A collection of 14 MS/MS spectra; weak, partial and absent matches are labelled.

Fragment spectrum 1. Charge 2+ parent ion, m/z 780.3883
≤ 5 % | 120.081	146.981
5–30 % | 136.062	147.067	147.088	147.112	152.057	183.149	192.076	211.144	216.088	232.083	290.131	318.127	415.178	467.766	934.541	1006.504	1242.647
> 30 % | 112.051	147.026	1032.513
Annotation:
* 147.112 = y1
* 1032.513 = y9
* 1242.647 = y11
* 318.127 = b2
* 415.178 = b3
* 934.541 = y9-H3PO4
* 467.766 = y9-H3PO4++
* 290.131 = a2
* 183.149 = internal-PL-CO
* 211.144 = internal-PL
Proposed peptide: MWPLPPNS(ph)PLTVK (0.80); or MWPLPPNSPLT(ph)VK (0.05)
The doubt is over which residue is modified.

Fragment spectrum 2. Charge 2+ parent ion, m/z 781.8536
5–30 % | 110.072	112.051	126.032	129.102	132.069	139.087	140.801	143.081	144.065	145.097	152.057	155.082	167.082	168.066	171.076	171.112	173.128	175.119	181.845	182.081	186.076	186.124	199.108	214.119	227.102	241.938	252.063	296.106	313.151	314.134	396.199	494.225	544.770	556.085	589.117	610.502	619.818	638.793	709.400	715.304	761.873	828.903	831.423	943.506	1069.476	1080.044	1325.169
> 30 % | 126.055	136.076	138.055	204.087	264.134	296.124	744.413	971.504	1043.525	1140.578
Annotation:
* 182.081 = y1
* 296.124 = y2
* 494.225 = y4
* 1043.525 = y9
* 1140.578 = y10
* 1069.476 = b10
* 971.504 = b10-H3PO4
* 313.151 = internal-PTN
* 136.076 = Y immonium
Proposed peptide: SAS(ph)PPPRPAQPTNY (0.55); or S(ph)ASPPPRPAQPTNY (0.35)
The doubt is over which residue is modified.

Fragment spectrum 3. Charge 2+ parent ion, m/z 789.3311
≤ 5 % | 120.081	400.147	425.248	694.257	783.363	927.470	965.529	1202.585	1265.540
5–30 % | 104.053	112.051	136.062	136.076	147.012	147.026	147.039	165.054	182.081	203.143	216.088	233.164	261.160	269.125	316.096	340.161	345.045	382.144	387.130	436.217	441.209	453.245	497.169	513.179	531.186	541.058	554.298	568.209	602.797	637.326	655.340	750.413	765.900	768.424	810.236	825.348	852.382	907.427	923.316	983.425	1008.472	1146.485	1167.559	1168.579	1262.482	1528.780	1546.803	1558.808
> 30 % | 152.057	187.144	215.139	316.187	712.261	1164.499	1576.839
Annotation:
* 182.081 = y1
* 810.236 = y7
* 923.316 = y8
* 1262.482 = y12
* 215.139 = b2
* 316.187 = b3
* 655.340 = b7
* 768.424 = b8
* 1265.540 = b13
* 382.144 = y3-H3PO4
* 497.169 = y4-H3PO4
* 568.209 = y5-H3PO4
* 712.261 = y7-H3PO4
* 825.348 = y8-H3PO4
* 1164.499 = y12-H3PO4
* 637.326 = b7-H2O
* 750.413 = b8-H2O
* 1167.559 = b13-H3PO4
* 187.144 = a2
* 269.125 = internal-PGN
* 340.161 = internal-PGNA
* 453.245 = internal-PGNAI
* 104.053 = M immonium
* 136.076 = Y immonium
* 1168.579 = b13-H3PO4 iso1
Proposed peptide: TLTPGNAIGSADS(ph)MY (0.75); or TLTPGNAIGS(ph)ADSMY (0.20)
The doubt is over which residue is modified.

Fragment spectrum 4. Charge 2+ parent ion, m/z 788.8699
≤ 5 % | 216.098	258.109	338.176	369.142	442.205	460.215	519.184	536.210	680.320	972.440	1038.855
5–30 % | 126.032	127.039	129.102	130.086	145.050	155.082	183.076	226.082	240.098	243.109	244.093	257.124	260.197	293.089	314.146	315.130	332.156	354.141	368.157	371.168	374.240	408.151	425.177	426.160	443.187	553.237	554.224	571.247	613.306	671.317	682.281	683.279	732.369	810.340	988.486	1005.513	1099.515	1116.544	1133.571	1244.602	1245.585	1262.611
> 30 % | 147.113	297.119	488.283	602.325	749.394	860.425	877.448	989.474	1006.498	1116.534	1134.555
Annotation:
* 147.113 = y1
* 260.197 = y2
* 374.240 = y3
* 488.283 = y4
* 602.325 = y5
* 749.394 = y6
* 877.448 = y7
* 1006.498 = y8
* 1134.555 = y9
* 1262.611 = y10
* 315.130 = b3
* 443.187 = b4
* 571.247 = b5
* 129.102 = y1-H2O
* 130.086 = y1-NH3
* 732.369 = y6-NH3
* 860.425 = y7-NH3
* 989.474 = y8-NH3
* 1245.585 = y10-NH3
* 680.320 = y11-NH3++
* 183.076 = b2-H2O
* 297.119 = b3-H2O
* 425.177 = b4-H2O
* 426.160 = b4-NH3
* 553.237 = b5-H2O
* 554.224 = b5-NH3
* 682.281 = b6-H2O
* 810.340 = b7-H2O
* 243.109 = internal-NQ
* 257.124 = internal-QQ
* 258.109 = internal-QQ(deam)
* 314.146 = internal-ANQ
* 371.168 = internal-NQQ
* 442.205 = internal-ANQQ
Proposed peptide: EANQQQ(deam)QFNNNIK (0.90); or EANQQ(deam)QQFNNNIK (0.05)
The doubt is over which residue is modified.
Calculated mass: 1575.7277 Da
Share of listed intensity explained: 72%
Bond coverage: 10 of 12
Residues the ladder does not order: E1-N3

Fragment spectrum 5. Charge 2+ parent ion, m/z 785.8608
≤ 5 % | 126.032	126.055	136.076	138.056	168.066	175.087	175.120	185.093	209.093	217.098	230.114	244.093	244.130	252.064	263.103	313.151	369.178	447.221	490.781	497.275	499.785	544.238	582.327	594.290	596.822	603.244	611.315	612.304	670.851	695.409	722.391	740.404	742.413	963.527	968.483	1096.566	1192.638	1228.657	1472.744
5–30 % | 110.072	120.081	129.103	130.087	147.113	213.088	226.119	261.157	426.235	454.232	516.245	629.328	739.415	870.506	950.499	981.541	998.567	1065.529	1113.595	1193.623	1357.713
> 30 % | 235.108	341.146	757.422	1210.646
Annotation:
* 147.113 = y1
* 261.157 = y2
* 447.221 = y4
* 968.483 = y8
* 263.103 = b2
* 603.244 = b5
* 129.103 = y1-H2O
* 130.087 = y1-NH3
* 244.130 = y2-NH3
* 516.245 = y5-H3PO4
* 629.328 = y6-H3PO4
* 757.422 = y7-H3PO4
* 870.506 = y8-H3PO4
* 998.567 = y9-H3PO4
* 499.785 = y9-H3PO4++
* 1113.595 = y10-H3PO4
* 1210.646 = y11-H3PO4
* 1357.713 = y12-H3PO4
* 235.108 = a2
* 185.093 = internal-PD-CO
* 213.088 = internal-PD
* 244.093 = internal-DQ
* 341.146 = internal-PDQ
* 454.232 = internal-PDQI
* 582.327 = internal-PDQIK
* 695.409 = internal-PDQIKL
* 120.081 = F immonium
Proposed peptide: DFPDQIKLS(ph)GENK (0.99)
Calculated mass: 1569.7076 Da
Share of listed intensity explained: 75%
Bond coverage: 5 of 12
Residues the ladder does not order: D1-F2, P3-Q5, I6-S9, G10-E11

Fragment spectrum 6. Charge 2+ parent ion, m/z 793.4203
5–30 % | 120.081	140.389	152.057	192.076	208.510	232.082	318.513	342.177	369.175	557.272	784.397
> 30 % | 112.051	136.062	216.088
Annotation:
* 557.272 = y5
* 784.397 = y8
* 342.177 = b3
Proposed peptide: NVQIYAIGLGPNVNN (0.60)

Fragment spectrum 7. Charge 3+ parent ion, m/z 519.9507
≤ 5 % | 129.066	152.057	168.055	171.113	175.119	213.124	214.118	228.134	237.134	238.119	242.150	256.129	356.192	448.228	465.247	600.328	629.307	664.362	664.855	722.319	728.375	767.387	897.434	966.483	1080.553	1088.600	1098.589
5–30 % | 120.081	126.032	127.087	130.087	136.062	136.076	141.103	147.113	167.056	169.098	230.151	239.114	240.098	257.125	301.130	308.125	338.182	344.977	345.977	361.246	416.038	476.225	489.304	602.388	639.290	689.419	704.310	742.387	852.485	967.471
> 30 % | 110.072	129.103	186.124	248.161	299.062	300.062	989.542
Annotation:
* 147.113 = y1
* 248.161 = y2
* 361.246 = y3
* 489.304 = y5
* 602.388 = y6
* 689.419 = y7
* 852.485 = y8
* 989.542 = y9
* 214.118 = b2
* 129.103 = y1-H2O
* 130.087 = y1-NH3
* 230.151 = y2-H2O
* 600.328 = y11-NH3++
* 186.124 = a2
* 129.066 = internal-GA
* 171.113 = internal-IG
* 228.134 = internal-VQ
* 237.134 = internal-VH
* 242.150 = internal-IGA
* 257.125 = internal-QQ
* 301.130 = internal-HY
* 356.192 = internal-VQQ
* 110.072 = H immonium
* 136.076 = Y immonium
Proposed peptide: NVQQVHYSIGALTK (0.99)
Calculated mass: 1556.8311 Da
Share of listed intensity explained: 53%
Bond coverage: 9 of 13
Residues the ladder does not order: N1-V2, Q3-V5, G10-A11

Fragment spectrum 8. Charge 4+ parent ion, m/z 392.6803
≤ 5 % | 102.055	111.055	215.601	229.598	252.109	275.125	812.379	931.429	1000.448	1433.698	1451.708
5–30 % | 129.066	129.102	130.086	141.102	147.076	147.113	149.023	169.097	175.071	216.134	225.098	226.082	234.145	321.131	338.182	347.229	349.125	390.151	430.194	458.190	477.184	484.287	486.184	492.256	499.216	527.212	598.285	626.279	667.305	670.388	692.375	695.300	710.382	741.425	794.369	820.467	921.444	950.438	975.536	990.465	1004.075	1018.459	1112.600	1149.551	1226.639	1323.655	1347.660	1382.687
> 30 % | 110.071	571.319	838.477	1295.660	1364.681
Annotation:
* 147.113 = y1
* 234.145 = y2
* 347.229 = y3
* 484.287 = y4
* 571.319 = y5
* 670.388 = y6
* 741.425 = y7
* 838.477 = y8
* 975.536 = y9
* 1112.600 = y10
* 1226.639 = y11
* 175.071 = b2
* 129.102 = y1-H2O
* 130.086 = y1-NH3
* 216.134 = y2-H2O
* 820.467 = y8-H2O
* 1295.660 = y12-H3PO4
* 1382.687 = y13-H3PO4
* 147.076 = a2
* 141.102 = internal-PA-CO
* 169.097 = internal-PA
* 225.098 = internal-SH
* 252.109 = internal-NH
* 275.125 = internal-HH
* 338.182 = internal-SHL
* 492.256 = internal-PAVSH
* 110.071 = H immonium
Proposed peptide: SSS(ph)NHHPAVSHLSK (0.70); or SS(ph)SNHHPAVSHLSK (0.15); or S(ph)SSNHHPAVSHLSK (0.10)
The doubt is over which residue is modified.

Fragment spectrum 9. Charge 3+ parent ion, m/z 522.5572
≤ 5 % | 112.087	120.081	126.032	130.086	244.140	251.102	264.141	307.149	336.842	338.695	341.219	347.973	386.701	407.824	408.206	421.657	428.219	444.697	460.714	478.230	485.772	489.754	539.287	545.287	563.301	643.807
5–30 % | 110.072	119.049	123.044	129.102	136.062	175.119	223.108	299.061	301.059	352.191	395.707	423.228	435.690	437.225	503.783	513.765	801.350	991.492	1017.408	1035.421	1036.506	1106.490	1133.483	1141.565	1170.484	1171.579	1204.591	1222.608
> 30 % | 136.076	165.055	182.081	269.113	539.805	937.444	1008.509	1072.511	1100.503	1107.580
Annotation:
* 182.081 = y1
* 269.113 = y2
* 244.140 = b2
* 801.350 = b6
* 444.697 = b7++
* 1035.421 = b8
* 251.102 = y2-H2O
* 352.191 = b6-H3PO4++
* 395.707 = b7-H3PO4++
* 435.690 = b7-H2O++
* 937.444 = b8-H3PO4
* 1017.408 = b8-H2O
* 1100.503 = b9-H3PO4
* 643.807 = b11-H3PO4++
* 110.072 = H immonium
* 112.087 = R-NH3 immonium
* 136.076 = Y immonium
Proposed peptide: RSS(ph)RPHSM(ox)YVSY (0.80); or RS(ph)SRPHSM(ox)YVSY (0.15)
The doubt is over which residue is modified.

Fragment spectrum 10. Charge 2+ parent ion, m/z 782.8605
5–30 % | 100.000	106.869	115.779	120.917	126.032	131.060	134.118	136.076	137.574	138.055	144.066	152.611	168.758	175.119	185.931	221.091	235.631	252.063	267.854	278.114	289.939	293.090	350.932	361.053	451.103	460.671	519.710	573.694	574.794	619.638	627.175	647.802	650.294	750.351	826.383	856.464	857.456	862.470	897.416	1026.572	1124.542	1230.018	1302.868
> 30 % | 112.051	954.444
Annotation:
* 826.383 = y7
* 897.416 = y8
* 954.444 = y9
* 1124.542 = y11
* 221.091 = b2
* 278.114 = b3
* 856.464 = y9-H3PO4
* 1026.572 = y11-H3PO4
* 650.294 = b7-H2O
* 136.076 = Y immonium
* 857.456 = y9-H3PO4 iso1
Proposed peptide: GYGYGLGAGALT(ph)RTQ (0.45); or GYGYGLGAGALTRT(ph)Q (0.40)
The doubt is over which residue is modified.

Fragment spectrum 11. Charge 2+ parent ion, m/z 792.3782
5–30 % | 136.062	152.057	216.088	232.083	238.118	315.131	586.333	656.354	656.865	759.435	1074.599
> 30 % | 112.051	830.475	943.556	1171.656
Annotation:
* 759.435 = y7
* 830.475 = y8
* 943.556 = y9
* 1074.599 = y10
* 1171.656 = y11
* 586.333 = y11++
* 656.354 = y13-H2O++
* 315.131 = b4-H3PO4
* 656.865 = y13-H2O++ iso1
Proposed peptide: S(ph)SSAPMLASEIIAAR (0.30); or SS(ph)SAPMLASEIIAAR (0.30); or SSS(ph)APMLASEIIAAR (0.25)
The doubt is over which residue is modified.

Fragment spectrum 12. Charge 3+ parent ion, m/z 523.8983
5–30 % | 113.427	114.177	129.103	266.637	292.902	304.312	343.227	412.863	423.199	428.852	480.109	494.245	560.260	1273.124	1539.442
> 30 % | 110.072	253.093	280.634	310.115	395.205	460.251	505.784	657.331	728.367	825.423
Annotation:
* 460.251 = y4
* 253.093 = b2
* 310.115 = b3
* 423.199 = b4
* 560.260 = b5
* 280.634 = b5++
* 657.331 = y7-H3PO4
* 728.367 = y8-H3PO4
* 825.423 = y9-H3PO4
* 395.205 = a4
* 110.072 = H immonium
Proposed peptide: DHGIHSPAGAS(ph)PSTR (0.90)
Calculated mass: 1568.6733 Da
Share of listed intensity explained: 63%
Bond coverage: 5 of 14
Residues the ladder does not order: D1-H2, S6-S11, P12-R15

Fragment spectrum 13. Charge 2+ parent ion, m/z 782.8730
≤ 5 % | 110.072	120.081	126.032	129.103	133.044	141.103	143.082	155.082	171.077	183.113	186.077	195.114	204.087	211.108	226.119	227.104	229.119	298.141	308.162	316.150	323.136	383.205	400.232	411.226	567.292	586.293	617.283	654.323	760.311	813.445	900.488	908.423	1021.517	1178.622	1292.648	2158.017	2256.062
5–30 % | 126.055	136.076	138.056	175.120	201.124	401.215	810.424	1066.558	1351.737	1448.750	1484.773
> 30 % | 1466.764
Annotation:
* 175.120 = y1
* 401.215 = y3
* 229.119 = b2
* 316.150 = b3
* 813.445 = b7
* 900.488 = b8
* 383.205 = y3-H2O
* 567.292 = y5-H3PO4
* 654.323 = y6-H3PO4
* 810.424 = y7-H3PO4
* 1351.737 = y12-H3PO4
* 211.108 = b2-H2O
* 298.141 = b3-H2O
* 411.226 = b4-H2O
* 1066.558 = b10-H3PO4
* 1292.648 = b12-H3PO4
* 201.124 = a2
Proposed peptide: DLSILDRSPS(ph)PER (0.95)
Calculated mass: 1563.7294 Da
Share of listed intensity explained: 34%
Bond coverage: 6 of 12
Residues the ladder does not order: D1-L2, I4-R7, P9-S10, P11-E12

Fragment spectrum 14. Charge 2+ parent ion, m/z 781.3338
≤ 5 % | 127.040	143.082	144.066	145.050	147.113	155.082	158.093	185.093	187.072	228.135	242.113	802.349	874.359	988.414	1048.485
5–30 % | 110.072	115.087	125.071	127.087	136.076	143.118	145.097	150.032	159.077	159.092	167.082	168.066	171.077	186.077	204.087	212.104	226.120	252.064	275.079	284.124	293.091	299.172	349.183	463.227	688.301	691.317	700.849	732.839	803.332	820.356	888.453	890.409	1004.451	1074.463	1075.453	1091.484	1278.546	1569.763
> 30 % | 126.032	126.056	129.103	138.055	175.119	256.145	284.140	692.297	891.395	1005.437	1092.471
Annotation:
* 175.119 = y1
* 349.183 = y3
* 463.227 = y4
* 692.297 = y7
* 820.356 = y8
* 891.395 = y9
* 1005.437 = y10
* 1092.471 = y11
* 1278.546 = y12
* 688.301 = y13++
* 187.072 = b2
* 284.124 = b3
* 158.093 = y1-NH3
* 802.349 = y8-H2O
* 803.332 = y8-NH3
* 874.359 = y9-NH3
* 988.414 = y10-NH3
* 1074.463 = y11-H2O
* 1075.453 = y11-NH3
* 159.077 = a2
* 159.092 = W immonium
Proposed peptide: DAPWSNAQGGN(deam)NSSR (0.85); or DAPWSNAQGGNN(deam)SSR (0.05)
The doubt is over which residue is modified.
Calculated mass: 1560.6553 Da
Share of listed intensity explained: 38%
Bond coverage: 10 of 14
Residues the ladder does not order: D1-A2, G9-N11

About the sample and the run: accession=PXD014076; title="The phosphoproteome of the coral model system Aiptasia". Taxonomy: Exaiptasia diaphana. Conditions of this sample: material: whole anemones; extract: TiO2 phosphopeptide enrichment after high pH fractionation. Enzymatic digestion was performed using trypsin. Fragment m/z values are singly charged equivalents where a charge could be assigned, and as recorded otherwise.